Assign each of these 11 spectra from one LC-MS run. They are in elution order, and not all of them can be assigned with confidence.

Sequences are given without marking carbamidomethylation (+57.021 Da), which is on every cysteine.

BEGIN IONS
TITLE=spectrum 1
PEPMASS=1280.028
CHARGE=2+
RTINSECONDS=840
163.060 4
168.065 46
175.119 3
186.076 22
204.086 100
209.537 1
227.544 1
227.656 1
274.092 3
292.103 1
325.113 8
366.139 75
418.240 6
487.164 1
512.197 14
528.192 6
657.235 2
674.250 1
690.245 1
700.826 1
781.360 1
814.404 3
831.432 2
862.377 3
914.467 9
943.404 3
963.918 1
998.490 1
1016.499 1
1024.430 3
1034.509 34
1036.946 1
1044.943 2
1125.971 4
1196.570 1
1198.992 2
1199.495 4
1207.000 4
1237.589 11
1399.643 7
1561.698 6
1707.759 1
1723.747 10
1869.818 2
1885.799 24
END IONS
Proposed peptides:
1. AINDTAAR, glycosylated (about 1728 Da of glycan, composition uncertain)	highly likely, 90%
Peak identities: 204.086 HexNAc | 366.139 HexHexNAc | 168.065 HexNAc-2H2O | 1034.509 Y1 | 186.076 HexNAc-H2O | 512.197 HexHexNAcFuc | 1237.589 Y2 | 1723.747 Y5 | 1399.643 Y3 | 1561.698 Y4 | 418.240 y4 | 528.192 Hex2HexNAc | 175.119 y1 | 862.377 Y5++ | 831.432 Y0 | 781.360 Y4++

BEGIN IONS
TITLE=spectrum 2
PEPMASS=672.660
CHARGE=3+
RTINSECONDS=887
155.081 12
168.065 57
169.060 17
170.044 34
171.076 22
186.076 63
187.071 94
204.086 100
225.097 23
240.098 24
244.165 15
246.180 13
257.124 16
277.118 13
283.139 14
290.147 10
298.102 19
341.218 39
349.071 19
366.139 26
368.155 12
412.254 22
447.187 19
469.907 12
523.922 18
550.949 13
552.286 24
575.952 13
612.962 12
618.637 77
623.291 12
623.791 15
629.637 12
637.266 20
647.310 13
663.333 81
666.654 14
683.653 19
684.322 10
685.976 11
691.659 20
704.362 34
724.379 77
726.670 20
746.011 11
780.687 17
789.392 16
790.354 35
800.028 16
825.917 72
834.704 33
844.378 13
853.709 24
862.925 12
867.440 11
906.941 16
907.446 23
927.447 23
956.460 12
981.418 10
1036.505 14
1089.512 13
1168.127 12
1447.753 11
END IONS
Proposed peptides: none found

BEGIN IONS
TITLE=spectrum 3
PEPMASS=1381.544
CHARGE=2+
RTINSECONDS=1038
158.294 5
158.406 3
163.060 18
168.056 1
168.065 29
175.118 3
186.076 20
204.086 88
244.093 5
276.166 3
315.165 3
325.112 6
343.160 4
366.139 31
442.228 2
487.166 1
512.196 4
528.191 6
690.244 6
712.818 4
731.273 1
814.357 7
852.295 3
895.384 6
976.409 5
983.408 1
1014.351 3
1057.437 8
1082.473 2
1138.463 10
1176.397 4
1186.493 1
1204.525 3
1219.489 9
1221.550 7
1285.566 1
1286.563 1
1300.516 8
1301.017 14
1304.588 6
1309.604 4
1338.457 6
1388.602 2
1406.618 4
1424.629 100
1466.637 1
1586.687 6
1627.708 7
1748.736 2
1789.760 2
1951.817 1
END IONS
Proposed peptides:
1. DAGVVCTNETR carrying about 1541 Da of N-glycan of unsettled composition	highly likely, 90%
Peak identities: 1424.629 Y1 | 204.086 HexNAc | 366.139 HexHexNAc | 168.065 HexNAc-2H2O | 186.076 HexNAc-H2O | 1057.437 Y5++ | 814.357 Y2++ | 1221.550 Y0 | 1627.708 Y2 | 895.384 Y3++ | 528.191 Hex2HexNAc | 976.409 Y4++ | 244.093 b3 | 343.160 b4 | 712.818 Y1++ | 276.166 y2 | 315.165 a4 | 175.118 y1 | 442.228 b5 | 1789.760 Y3 | 1951.817 Y4

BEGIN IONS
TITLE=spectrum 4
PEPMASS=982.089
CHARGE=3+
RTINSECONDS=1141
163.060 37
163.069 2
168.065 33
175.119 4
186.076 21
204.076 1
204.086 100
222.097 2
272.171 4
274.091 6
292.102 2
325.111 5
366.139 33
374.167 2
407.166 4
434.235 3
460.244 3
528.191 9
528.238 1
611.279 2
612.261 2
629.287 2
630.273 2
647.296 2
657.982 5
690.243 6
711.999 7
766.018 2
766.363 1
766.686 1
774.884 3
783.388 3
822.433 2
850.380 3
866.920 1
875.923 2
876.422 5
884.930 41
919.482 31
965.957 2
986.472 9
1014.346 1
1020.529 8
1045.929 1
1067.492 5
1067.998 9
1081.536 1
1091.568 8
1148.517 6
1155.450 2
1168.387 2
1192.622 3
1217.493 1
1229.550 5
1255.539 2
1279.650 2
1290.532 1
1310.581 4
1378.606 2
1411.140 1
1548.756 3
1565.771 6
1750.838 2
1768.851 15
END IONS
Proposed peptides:
1. ATNSTATPSSTLGTTR, glycosylated (about 1378 Da of glycan, composition uncertain)	highly likely, 90%
Peak identities: 204.086 HexNAc | 884.930 Y1++ | 168.065 HexNAc-2H2O | 366.139 HexHexNAc | 919.482 y9 | 186.076 HexNAc-H2O | 1768.851 Y1 | 528.191 Hex2HexNAc | 986.472 Y2++ | 1067.998 Y3++ iso1 | 1020.529 y10 | 1091.568 y11 | 711.999 Y3+++ | 1148.517 Y4++ | 1565.771 Y0 | 1229.550 Y5++ | 1067.492 Y3++ | 657.982 Y2+++ | 175.119 y1 | 460.244 y9++ | 434.235 y4 | 1192.622 y12 | 783.388 Y0++ | 1279.650 y13 | 374.167 b4 | 630.273 b7-NH3 | 822.433 y8 | 629.287 b7-H2O | 766.018 Y4+++ | 647.296 b7 | 528.238 b6-H2O

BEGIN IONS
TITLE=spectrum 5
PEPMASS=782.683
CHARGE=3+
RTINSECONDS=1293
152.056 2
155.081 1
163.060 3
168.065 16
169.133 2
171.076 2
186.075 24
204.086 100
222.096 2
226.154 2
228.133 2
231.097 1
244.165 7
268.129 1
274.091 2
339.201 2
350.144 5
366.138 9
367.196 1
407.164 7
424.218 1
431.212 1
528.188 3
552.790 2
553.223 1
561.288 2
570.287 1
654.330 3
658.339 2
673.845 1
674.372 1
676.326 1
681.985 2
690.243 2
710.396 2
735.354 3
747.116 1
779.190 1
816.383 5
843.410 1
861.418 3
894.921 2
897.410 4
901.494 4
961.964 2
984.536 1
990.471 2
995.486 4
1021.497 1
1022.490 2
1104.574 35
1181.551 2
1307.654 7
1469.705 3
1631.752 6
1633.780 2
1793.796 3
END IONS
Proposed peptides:
1. LNLTTDPK with an N-glycan of about 1445 Da, composition not settled	highly likely, 90%
Peak identities: 204.086 HexNAc | 1104.574 Y1 | 186.075 HexNAc-H2O | 168.065 HexNAc-2H2O | 366.138 HexHexNAc | 1307.654 Y2 | 244.165 y2 | 1631.752 Y4 | 816.383 Y4++ | 901.494 Y0 | 897.410 Y5++ | 735.354 Y3++ | 654.330 Y2++ | 528.188 Hex2HexNAc | 1793.796 Y5 | 1469.705 Y3 | 228.133 b2 | 552.790 Y1++ | 658.339 b6 | 561.288 y5 | 226.154 y2-H2O | 431.212 int. LTTD | 674.372 y6

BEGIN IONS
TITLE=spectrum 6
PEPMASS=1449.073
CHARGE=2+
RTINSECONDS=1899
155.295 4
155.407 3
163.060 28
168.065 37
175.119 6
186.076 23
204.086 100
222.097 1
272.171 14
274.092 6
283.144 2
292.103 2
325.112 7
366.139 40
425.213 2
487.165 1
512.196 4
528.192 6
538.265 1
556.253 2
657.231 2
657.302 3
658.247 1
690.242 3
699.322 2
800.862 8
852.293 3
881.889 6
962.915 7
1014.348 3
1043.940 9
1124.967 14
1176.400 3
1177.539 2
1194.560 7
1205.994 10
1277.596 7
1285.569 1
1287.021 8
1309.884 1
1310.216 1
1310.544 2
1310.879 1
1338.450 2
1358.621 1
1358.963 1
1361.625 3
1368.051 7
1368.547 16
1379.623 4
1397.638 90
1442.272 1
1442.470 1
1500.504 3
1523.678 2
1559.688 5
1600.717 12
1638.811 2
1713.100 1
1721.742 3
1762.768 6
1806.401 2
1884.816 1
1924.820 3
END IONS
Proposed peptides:
1. YFNLTMSYR carrying about 1703 Da of N-glycan of unsettled composition	highly likely, 90%
Peak identities: 204.086 HexNAc | 1397.638 Y1 | 366.139 HexHexNAc | 168.065 HexNAc-2H2O | 186.076 HexNAc-H2O | 1600.717 Y2 | 1043.940 Y5++ | 800.862 Y2++ | 1194.560 Y0 | 962.915 Y4++ | 1762.768 Y3 | 881.889 Y3++ | 528.192 Hex2HexNAc | 175.119 y1 | 657.302 y5 | 1924.820 Y4 | 699.322 Y1++ | 283.144 a2 | 556.253 y4 | 425.213 y3 | 538.265 b4

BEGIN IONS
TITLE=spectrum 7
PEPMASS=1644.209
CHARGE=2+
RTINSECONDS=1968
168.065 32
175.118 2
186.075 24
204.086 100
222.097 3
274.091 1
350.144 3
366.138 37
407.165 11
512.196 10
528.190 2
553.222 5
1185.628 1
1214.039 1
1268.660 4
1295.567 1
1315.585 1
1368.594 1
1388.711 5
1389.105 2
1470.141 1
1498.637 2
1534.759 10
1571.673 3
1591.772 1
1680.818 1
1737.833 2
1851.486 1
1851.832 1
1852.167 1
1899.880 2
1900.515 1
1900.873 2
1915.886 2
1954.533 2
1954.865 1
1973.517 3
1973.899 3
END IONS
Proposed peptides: no peptide assigned

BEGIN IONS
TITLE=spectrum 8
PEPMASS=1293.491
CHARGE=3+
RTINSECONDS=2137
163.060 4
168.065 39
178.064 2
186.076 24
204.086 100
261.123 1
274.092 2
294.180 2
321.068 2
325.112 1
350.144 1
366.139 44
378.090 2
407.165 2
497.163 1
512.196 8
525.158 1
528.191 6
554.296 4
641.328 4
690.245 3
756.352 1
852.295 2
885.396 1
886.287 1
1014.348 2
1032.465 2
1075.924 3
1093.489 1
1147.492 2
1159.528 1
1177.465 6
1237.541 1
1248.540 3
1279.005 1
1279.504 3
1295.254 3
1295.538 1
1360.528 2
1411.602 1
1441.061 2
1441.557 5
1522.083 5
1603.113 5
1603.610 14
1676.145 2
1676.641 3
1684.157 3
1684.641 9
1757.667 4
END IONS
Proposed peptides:
1. CCGFTN(+1727.61)YTDFEDSPYFK	highly likely, 90%
Cleavages seen: 12 of 16
Peak identities: 204.086 HexNAc | 366.139 HexHexNAc | 168.065 HexNAc-2H2O | 186.076 HexNAc-H2O | 512.196 HexHexNAcFuc | 1177.465 Y1++ | 528.191 Hex2HexNAc | 1522.083 Y5++ | 1441.557 Y4++ iso1 | 554.296 y4 | 641.328 y5 | 1248.540 y10 | 1075.924 Y0++ | 1279.504 Y2++ iso1 | 1032.465 y8 | 1441.061 Y4++ | 294.180 y2 | 378.090 b3 | 1147.492 y9 | 321.068 b2 | 885.396 y7 | 1279.005 Y2++ | 756.352 y6 | 1411.602 y11 | 261.123 int. PY | 886.287 b7-NH3 | 497.163 a4 | 525.158 b4

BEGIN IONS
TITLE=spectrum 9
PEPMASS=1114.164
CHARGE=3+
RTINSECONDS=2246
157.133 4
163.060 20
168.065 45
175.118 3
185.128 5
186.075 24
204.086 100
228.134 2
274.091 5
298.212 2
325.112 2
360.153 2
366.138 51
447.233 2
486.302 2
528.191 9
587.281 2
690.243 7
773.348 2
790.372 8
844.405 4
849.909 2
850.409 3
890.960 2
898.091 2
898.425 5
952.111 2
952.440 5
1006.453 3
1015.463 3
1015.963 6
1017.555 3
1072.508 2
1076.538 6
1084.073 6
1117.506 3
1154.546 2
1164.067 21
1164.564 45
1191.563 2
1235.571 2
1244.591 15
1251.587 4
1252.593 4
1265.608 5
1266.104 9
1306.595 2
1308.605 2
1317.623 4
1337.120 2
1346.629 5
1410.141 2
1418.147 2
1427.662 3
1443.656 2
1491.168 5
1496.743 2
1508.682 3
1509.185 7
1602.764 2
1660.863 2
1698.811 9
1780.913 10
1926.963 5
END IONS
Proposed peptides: unassigned

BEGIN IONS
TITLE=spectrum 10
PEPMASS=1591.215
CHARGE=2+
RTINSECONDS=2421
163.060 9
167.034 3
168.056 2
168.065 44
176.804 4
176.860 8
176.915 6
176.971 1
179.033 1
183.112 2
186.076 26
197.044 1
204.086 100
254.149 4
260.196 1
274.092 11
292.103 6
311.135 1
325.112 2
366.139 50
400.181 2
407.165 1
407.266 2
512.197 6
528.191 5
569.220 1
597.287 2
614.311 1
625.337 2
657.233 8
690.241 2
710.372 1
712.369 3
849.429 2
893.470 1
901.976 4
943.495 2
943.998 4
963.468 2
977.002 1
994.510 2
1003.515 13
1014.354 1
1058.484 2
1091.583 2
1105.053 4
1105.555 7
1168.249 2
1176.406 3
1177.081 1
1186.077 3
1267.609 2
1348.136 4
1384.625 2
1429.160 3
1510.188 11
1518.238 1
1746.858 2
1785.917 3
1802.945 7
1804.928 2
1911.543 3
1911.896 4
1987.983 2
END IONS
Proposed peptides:
1. LSALDNLLNHSSMFLK plus an N-glycan near 1378 Da; its composition is open	highly likely, 90%
Peak identities: 204.086 HexNAc | 366.139 HexHexNAc | 168.065 HexNAc-2H2O | 186.076 HexNAc-H2O | 1003.515 Y1++ | 1802.945 Y0 | 1105.555 Y2++ iso1 | 528.191 Hex2HexNAc | 901.976 Y0++ | 1105.053 Y2++ | 1348.136 Y5++ | 254.149 b3-H2O | 1186.077 Y3++ | 712.369 y6 | 849.429 y7 | 183.112 b2-H2O | 1091.583 b10 | 407.266 y3 | 597.287 b6-NH3 | 625.337 y5 | 963.468 y8 | 614.311 b6 | 710.372 b7-NH3 | 260.196 y2

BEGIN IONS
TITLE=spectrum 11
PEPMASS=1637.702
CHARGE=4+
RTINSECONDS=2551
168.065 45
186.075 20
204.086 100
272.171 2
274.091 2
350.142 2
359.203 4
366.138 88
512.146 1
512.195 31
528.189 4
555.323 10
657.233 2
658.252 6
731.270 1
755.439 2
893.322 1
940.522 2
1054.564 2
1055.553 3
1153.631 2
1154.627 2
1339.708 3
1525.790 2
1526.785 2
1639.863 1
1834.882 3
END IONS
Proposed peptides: no reliable match

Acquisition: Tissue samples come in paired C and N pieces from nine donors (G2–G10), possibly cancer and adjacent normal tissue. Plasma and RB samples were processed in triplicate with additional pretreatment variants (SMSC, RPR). Protein digestion was performed with trypsin. Fragment ions were generated by HCD.